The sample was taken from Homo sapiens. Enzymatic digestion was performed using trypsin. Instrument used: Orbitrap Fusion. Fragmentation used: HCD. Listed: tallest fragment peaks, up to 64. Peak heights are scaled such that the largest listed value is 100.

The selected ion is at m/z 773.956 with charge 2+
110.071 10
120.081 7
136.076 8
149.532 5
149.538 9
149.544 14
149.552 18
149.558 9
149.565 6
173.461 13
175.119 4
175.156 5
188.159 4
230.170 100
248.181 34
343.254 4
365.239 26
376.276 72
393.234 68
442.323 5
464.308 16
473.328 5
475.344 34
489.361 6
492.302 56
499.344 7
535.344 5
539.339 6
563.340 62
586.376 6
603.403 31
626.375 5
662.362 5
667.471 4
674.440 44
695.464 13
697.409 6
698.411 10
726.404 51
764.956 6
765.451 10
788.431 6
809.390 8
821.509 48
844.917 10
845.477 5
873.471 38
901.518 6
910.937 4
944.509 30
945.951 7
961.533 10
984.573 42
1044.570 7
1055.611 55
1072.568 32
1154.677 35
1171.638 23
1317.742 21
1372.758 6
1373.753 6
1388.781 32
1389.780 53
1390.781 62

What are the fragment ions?
  376.276 y1
  475.344 y2
  603.403 y3
  674.440 y4
  821.509 y5
  984.573 y6
  1055.611 y7
  1154.677 y8
  393.234 b1
  492.302 b2
  563.340 b3
  726.404 b4
  873.471 b5
  944.509 b6
  1072.568 b7
  1171.638 b8
  586.376 y3-NH3
  365.239 a1
  464.308 a2
  535.344 a3
  698.411 a4
  845.477 a5
  1044.570 a7
  764.956 parent-H2O²⁺
  120.081 F immonium
  136.076 Y immonium
  230.170 cleaved tag
  765.451 parent-H2O²⁺ isotope

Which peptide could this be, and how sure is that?
- [TMT6plex]-YVAYFAQVK[TMT6plex]	confident, 99%

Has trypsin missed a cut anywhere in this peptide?
Zero.

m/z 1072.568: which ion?
m/z 1072.568 = b7; the first 7 residues (YVAYFAQ), charge 1+.

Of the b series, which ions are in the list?
b1, b2, b3, b4, b5, b6, b7 and b8.